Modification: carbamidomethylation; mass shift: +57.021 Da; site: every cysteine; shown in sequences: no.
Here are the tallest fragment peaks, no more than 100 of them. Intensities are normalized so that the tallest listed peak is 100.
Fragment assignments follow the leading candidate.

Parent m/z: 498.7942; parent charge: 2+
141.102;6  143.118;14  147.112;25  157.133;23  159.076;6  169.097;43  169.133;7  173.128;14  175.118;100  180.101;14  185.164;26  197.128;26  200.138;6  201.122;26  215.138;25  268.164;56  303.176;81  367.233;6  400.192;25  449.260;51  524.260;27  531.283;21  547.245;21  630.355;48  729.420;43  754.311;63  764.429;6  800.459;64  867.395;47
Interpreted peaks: 175.118 y1, 303.176 y2, 531.283 y4, 630.355 y5, 729.420 y6, 800.459 y7, 449.260 y8^2, 197.128 b2, 268.164 b3, 367.233 b4, 400.192 y3-H2O, 169.133 a2, 141.102 int(PA-CO), 169.097 int(PA)
Likeliest peptide: VPAVVIDQR
Probability correct: 0.99
Elemental formula: C44H77N13O13
Mass error: -2.5 ppm
Explained intensity: 63%
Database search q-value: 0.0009

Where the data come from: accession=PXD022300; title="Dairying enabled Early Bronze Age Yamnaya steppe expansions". Experimental condition: organism: Homo sapiens; material: dental calculus (ancient). Protein cleavage by trypsin. Recorded on Q Exactive HF.